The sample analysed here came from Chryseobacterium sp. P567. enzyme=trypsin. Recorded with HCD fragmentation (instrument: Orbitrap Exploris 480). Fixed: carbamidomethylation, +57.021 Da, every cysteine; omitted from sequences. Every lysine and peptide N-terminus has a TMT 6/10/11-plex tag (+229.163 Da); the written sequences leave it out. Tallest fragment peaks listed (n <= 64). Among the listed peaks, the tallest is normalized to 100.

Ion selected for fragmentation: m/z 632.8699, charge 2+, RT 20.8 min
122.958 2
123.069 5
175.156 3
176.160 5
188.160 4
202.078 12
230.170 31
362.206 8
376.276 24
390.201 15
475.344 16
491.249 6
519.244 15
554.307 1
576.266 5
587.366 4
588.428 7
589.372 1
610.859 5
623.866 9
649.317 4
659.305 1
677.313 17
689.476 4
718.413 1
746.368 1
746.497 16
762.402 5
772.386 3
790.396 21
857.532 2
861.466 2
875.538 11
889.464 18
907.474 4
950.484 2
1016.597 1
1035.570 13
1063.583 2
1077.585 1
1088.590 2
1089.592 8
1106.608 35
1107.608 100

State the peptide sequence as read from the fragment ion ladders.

The precursor at m/z 632.8699 with charge 2+ has a neutral mass of 1263.725 Da.

The y ladder begins at 19.018 (water plus a proton) and is read from the C-terminus:
y1 376.276: +357.258 = K(+229.16)
y2 475.344: +99.068 = V
y3 588.428: +113.084 = L/I
y4 689.476: +101.048 = T
y5 746.497: +57.021 = G
y6 875.538: +129.041 = E
Last y ion to whole peptide (MH+): 389.19 = C(+57.02) with the terminal +229.16

Reading from the N-terminal end, the b series starts at a proton (1.007):
b1 390.201: +389.194 = C(+57.02) with the terminal +229.16
b2 519.244: +129.043 = E
b3 576.266: +57.022 = G
b4 677.313: +101.047 = T
b5 790.396: +113.083 = L/I
b6 889.464: +99.068 = V
The whole peptide (MH+ - H2O) lies 357.26 above the last b ion, matching K(+229.16)

Answer: the peptide is CEGTIVK, with calculated mass 1263.726 Da. The ladders do not distinguish L from I.

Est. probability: 0.99
Assigned peaks:
230.170,intact tag
376.276,y1
790.396,b5
889.464,b6
677.313,b4
746.497,y5
475.344,y2
519.244,b2
390.201,b1
875.538,y6
623.866,precursor-H2O^2
362.206,a1
588.428,y3
491.249,a2
576.266,b3
762.402,a5
689.476,y4
649.317,a4
772.386,b5-H2O
861.466,a6
857.532,y6-H2O
659.305,b4-H2O